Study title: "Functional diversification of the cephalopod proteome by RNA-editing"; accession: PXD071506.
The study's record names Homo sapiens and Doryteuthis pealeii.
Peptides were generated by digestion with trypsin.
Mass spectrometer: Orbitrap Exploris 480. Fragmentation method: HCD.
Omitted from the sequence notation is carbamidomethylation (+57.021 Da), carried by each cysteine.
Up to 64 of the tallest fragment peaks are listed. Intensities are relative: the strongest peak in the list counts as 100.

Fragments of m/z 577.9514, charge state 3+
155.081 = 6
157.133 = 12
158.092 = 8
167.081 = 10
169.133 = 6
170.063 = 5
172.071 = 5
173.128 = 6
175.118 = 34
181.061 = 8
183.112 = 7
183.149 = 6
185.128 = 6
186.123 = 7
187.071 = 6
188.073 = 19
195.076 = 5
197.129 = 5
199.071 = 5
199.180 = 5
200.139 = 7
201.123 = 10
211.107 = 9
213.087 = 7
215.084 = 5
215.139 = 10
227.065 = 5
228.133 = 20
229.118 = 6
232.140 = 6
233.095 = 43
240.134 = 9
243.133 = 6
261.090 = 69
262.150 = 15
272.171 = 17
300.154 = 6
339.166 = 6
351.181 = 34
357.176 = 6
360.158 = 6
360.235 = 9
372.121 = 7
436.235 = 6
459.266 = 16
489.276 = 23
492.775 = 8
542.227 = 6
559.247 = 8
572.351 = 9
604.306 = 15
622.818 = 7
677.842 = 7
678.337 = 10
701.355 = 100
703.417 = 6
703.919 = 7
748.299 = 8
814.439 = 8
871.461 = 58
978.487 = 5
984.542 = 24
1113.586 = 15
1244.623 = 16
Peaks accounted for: 175.12 = y1; 232.14 = y2; 360.24 = y3; 489.28 = y4; 604.31 = y5; 701.36 = y6; 351.18 = y6^2; 814.44 = y7; 871.46 = y8; 436.24 = y8^2; 984.54 = y9; 492.78 = y9^2; 1113.59 = y10; 1244.62 = y11; 622.82 = y11^2; 261.09 = b2; 360.16 = b3; 748.30 = b6; 158.09 = y1-NH3; 677.84 = y12-H2O^2; 678.34 = y12-NH3^2; 233.10 = a2; 186.12 = internal-KG; 200.14 = internal-VQ-CO; 201.12 = internal-EV-CO; 211.11 = internal-EV-H2O; 213.09 = internal-PD; 215.14 = internal-EI-CO; 228.13 = internal-VQ; 229.12 = internal-EV; 243.13 = internal-EI; 300.15 = internal-EIG; 339.17 = internal-EVQ-H2O; 357.18 = internal-EVQ
Leading candidate: MEVQMEIGLPDEKGR (prob. 99%)
PTMs: none
Calculated monoisotopic mass: 1730.8331 Da
Mass error: -0.4 ppm
Source protein: Vesicle-fusing ATPase (nsf, O46136)
Order taken from the database: M1-E2